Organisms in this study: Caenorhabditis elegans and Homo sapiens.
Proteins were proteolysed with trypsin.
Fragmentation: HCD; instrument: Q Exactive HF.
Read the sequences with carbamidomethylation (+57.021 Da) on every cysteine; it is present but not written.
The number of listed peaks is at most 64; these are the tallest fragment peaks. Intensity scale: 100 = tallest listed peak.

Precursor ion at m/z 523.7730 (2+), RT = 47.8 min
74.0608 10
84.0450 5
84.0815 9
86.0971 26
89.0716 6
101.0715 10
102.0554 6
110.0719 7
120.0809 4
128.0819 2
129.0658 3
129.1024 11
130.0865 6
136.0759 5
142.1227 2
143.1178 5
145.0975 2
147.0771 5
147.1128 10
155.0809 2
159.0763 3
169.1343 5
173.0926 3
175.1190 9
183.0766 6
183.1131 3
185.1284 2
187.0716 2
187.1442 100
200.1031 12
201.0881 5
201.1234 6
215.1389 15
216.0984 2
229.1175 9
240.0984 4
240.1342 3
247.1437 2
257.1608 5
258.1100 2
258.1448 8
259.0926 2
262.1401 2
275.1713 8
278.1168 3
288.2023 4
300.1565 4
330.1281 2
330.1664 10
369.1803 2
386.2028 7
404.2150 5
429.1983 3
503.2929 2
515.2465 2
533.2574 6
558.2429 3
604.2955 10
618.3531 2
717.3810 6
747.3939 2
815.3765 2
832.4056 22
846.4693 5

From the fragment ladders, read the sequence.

The 2+ precursor at m/z 523.7730 corresponds to a neutral mass of 1045.531 Da.

Series: y; read from: C-terminus; start: water plus a proton (19.018):
y1 147.1128: +128.0950 = K
y2 275.1713: +128.0585 = Q
y3 404.2150: +129.0437 = E
y4 533.2574: +129.0424 = E
y5 604.2955: +71.0381 = A
y6 717.3810: +113.0855 = L/I
y7 832.4056: +115.0246 = D
From the last y ion up to MH+: 214.13 = a gap consistent with L/I + T

Beginning at a proton (1.007), read the b ions from the N-terminus:
b2 215.1389: +214.1316 = a gap consistent with L/I + T
b3 330.1664: +115.0275 = D

That gives [214.1316]DLAEEQK; these steps do not settle the rest. L = Leu or Ile.

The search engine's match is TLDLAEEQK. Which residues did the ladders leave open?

214.1316 = TL (calculated 214.132)
Whole peptide: calculated 1045.529 Da, measured 1045.531.

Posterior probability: 99%
Fragment assignments: a2 = 187.1442 | imm(L/I) = 86.0971 | y7 = 832.4056 | b2 = 215.1389 | y1-H2O = 129.1024 | b3 = 330.1664 | y1 = 147.1128 | y5 = 604.2955 | imm(Q) = 101.0715 | a1 = 74.0608 | int(LD) = 229.1175 | imm(K-NH3) = 84.0815 | y2-NH3 = 258.1448 | y2 = 275.1713 | y3-H2O = 386.2028 | y6 = 717.3810 | int(LD-CO) = 201.1234 | y1-NH3 = 130.0865 | int(AE-H2O) = 183.0766 | imm(E) = 102.0554 | y4 = 533.2574 | y2-H2O = 257.1608 | int(AE) = 201.0881 | y3 = 404.2150 | imm(E-H2O) = 84.0450 | int(DLA) = 300.1565 | int(EQ-H2O) = 240.0984 | int(DLAE) = 429.1983 | int(AE-CO) = 173.0926 | int(AEE) = 330.1281 | int(EQ) = 258.1100 | y7-NH3 = 815.3765 | int(EE) = 259.0926 | y4-H2O = 515.2465 | int(LA) = 185.1284